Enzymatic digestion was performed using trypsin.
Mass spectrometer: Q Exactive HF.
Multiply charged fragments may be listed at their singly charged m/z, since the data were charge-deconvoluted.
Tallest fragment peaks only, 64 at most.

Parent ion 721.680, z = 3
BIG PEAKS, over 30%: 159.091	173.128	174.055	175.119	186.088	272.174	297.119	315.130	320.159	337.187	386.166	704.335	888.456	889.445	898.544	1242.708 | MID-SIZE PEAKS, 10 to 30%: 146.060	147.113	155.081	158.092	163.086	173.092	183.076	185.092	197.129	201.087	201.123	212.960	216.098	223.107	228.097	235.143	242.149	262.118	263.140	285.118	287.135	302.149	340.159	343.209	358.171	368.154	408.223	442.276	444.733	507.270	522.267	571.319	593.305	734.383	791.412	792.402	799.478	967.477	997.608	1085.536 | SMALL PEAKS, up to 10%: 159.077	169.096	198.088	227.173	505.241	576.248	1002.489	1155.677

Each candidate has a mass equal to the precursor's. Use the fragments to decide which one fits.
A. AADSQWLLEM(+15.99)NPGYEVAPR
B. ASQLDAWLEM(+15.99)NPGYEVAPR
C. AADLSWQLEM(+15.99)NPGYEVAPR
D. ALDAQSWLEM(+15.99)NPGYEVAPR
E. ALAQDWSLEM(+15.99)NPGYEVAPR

ASQLDAWLEM(+15.99)NPGYEVAPR, candidate B. Totals of matched b and y ions: 10 for A, 12 for B, 10 for C, 10 for D and 10 for E.

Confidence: 99%
What each peak is:
175.119 → y1
272.174 → y2
343.209 → y3
442.276 → y4
571.319 → y5
734.383 → y6
791.412 → y7
888.456 → y8
444.733 → y8 2+
1002.489 → y9
159.077 → b2
287.135 → b3
158.092 → y1-NH3
1085.536 → y10-CH4SO
576.248 → internal-WLEM(+15.99)
159.091 → imm(W)